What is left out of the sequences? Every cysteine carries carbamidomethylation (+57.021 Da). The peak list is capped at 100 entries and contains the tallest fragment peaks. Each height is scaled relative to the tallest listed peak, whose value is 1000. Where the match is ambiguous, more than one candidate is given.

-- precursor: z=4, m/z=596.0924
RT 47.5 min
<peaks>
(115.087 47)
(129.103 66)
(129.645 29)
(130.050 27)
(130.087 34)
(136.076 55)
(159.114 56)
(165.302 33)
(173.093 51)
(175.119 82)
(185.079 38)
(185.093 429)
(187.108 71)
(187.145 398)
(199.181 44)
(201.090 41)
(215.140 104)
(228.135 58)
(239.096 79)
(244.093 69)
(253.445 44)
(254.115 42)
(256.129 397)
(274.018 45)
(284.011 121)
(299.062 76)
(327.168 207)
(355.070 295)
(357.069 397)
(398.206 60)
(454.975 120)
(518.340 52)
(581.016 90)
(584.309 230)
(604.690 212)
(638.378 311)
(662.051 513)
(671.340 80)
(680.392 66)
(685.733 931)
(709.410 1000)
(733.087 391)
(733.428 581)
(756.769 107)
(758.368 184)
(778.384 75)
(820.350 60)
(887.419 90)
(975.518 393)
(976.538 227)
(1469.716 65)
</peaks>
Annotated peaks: 175.119 [y1 +R], 581.016 [y16^3+], 604.690 [y17^3+ +A], 638.378 [y18^3+ +T], 662.051 [y19^3+ +A], 685.733 [y20^3+ +A], 709.410 [y21^3+ +A], 733.087 [y22^3+ +A], 756.769 [y23^3+ +A], 185.093 [b2 +[Acetyl]-AA], 256.129 [b3 +A], 327.168 [b4 +A], 398.206 [b5 +A], 228.135 [a3], 173.093 [internal AT], 733.428 [y22^3+ 13C]
Leading candidate: [Acetyl]-AAAAAATAAAAASIRERQTVALKR [probable]
Mods: acetylation on the N-terminus
Error: +4.4 ppm
Share of listed intensity explained: 58%
Source protein: Sec1 family domain-containing protein 1 (SCFD1, Q8WVM8)
Location: 2-25
Taxon: Homo sapiens
Measured neutral mass: 2380.340 Da
Order not fixed by the main ion series: A9-K23

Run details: The sample was taken from Homo sapiens. The proteins had been digested by trypsin. The peptide ions were fragmented by HCD.